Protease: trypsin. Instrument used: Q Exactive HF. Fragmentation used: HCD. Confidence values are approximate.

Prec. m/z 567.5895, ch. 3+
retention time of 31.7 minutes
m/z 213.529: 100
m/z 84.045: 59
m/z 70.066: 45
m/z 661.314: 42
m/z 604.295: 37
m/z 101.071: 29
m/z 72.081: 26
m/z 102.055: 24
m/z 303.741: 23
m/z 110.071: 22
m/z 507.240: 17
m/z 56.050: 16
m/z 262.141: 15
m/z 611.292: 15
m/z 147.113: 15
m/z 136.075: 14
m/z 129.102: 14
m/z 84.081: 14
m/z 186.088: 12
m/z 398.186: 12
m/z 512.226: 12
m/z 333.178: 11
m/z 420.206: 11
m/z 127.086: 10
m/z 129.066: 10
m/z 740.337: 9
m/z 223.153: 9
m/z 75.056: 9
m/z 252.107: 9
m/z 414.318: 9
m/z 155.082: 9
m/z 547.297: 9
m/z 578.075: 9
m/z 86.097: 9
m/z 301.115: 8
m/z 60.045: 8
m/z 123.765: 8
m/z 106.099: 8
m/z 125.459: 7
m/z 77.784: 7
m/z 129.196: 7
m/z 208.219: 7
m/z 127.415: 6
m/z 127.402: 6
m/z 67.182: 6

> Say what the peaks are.
immonium E-H2O 84.05
immonium P 70.07
y7 661.31
y6 604.30
immonium Q 101.07
immonium V 72.08
immonium E 102.06
immonium H 110.07
y5 507.24
y2 262.14
b5 611.29
y1 147.11
y1-H2O 129.10
immonium K-NH3 84.08
b3 398.19
b4 512.23
y3 333.18
y4 420.21
b6 740.34
b5-CH4SO 547.30
immonium L/I 86.10
DGQ internal 301.12
immonium S 60.05

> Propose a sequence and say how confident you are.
{"M(+15.99)LHNVEDGQGPSSADK": 0.99}

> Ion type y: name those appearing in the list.
y1, y2, y3, y4, y5, y6 and y7.

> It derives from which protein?
Protein DltD (R53137_KAKDMLNK_00773, A0ABN9YRA3), residues 190 to 205 (not unique: other genes encoding it, 1).

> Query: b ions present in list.
b3, b4, b5 and b6.